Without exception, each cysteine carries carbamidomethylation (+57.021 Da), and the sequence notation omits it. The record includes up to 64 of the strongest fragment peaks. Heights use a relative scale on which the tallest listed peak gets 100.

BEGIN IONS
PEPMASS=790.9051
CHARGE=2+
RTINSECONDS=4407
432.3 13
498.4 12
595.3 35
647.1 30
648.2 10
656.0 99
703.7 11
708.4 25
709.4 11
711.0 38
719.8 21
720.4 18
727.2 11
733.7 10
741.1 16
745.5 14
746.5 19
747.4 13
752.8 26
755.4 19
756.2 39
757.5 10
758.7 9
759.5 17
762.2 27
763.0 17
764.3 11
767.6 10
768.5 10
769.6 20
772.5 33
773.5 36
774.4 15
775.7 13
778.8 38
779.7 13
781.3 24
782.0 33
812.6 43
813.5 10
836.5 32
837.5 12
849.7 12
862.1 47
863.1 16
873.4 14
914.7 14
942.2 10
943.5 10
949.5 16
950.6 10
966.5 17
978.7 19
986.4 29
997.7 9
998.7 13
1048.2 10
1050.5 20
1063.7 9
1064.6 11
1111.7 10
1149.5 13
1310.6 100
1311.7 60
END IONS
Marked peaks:
432.3	y4+
595.3	y5+ +Y
708.4	y6+ +I
836.5	y7+ +Q
949.5	y8+ +L
1050.5	y9+ +T
1310.6	y11+ +PY
656.0	y11++
755.4	y13++ +AQ
745.5	b7+
873.4	b8+ +Q
986.4	b9+ +I
1149.5	b10+ +Y
782.0	p-H2O++
709.4	y6+ isotope
837.5	y7+ isotope
950.6	y8+ isotope
1311.7	y11+ isotope
What it could be: {"AAQPYTLQIYNNGK": 0.99}
Mods: none; Molecular formula: C71H109N19O22; Calculated monoisotopic mass: 1579.7995 Da; Backbone bonds with an ion: 8 of 13; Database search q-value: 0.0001; Residues whose order the peaks leave open: A2-Q3, P4-Y5, N11-K14

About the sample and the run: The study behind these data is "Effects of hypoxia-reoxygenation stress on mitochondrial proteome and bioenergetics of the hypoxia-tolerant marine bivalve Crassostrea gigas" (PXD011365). The specimen is from Magallana gigas. Conditions of this sample: material: gill mitochondria; extract: phosphoprotein-enriched mitochondrial proteins. Cleaved with trypsin. Tandem mass spectra were obtained by CID. Fragments were measured at unit resolution, so match them within 0.5 m/z.